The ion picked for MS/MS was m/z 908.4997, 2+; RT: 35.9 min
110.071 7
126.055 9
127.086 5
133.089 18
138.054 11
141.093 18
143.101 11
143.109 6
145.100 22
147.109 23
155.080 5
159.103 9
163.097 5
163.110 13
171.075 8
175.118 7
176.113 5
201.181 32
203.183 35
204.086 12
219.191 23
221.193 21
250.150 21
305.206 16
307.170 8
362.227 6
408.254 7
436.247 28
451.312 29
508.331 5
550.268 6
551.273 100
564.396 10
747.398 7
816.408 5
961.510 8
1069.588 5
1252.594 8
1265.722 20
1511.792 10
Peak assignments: 408.254: a1; 436.247: b1; 451.312: y1; 551.273: b2; 564.396: y2; 747.398: b4; 816.408: b5-H2O; 1069.588: y7; 1252.594: b9; 1265.722: y9
Assignment: (+304.21)-MDPVSTSTEIK(+304.21) (prob. 0.99)
Formula: C64[13C]14H134N18[15N]2O26S
Monoisotopic mass: 1814.9909 Da
Error: -3.3 ppm
From protein: Protein SET (Set, A0A0V1HGV9)
Protein's organism: Trichinella pseudospiralis
Residues whose order the peaks leave open: P3-V4, S5-E9

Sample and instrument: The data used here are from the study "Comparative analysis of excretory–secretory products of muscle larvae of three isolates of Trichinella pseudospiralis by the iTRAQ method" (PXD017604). This one is from Trichinella pseudospiralis. Sample details: material: excretory-secretory products of muscle larvae; time: muscle larva stage; isolates mixed: USA, Australia, Russia (2 channels each). Protease for the digest: trypsin. Spectrometer: Q Exactive.